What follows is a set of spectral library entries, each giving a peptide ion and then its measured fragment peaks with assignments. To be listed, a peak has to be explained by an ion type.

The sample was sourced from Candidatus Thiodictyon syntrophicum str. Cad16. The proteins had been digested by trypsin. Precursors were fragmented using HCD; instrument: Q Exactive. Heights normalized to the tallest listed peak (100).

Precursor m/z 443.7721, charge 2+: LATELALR
(157.133, 46) (a2)
(158.092, 3) (y1-17)
(175.119, 27) (y1)
(185.128, 32) (b2)
(203.103, 14) (internal TE-28)
(213.087, 9) (internal TE-18)
(231.098, 16) (internal TE)
(268.166, 3) (b3-18)
(271.176, 6) (y2-17)
(288.203, 7) (y2)
(342.214, 6) (y3-17)
(342.705, 4) (y6-18(2+))
(351.711, 3) (y6(2+))
(359.240, 30) (y3)
(378.224, 25) (y7-18(2+))
(397.207, 3) (b4-18)
(415.218, 2) (b4)
(434.765, 3) (prec-18(2+))
(472.324, 71) (y4)
(601.367, 35) (y5)
(702.414, 100) (y6)
(755.442, 14) (y7-18)
(773.451, 44) (y7)
Confidence in the match: 99%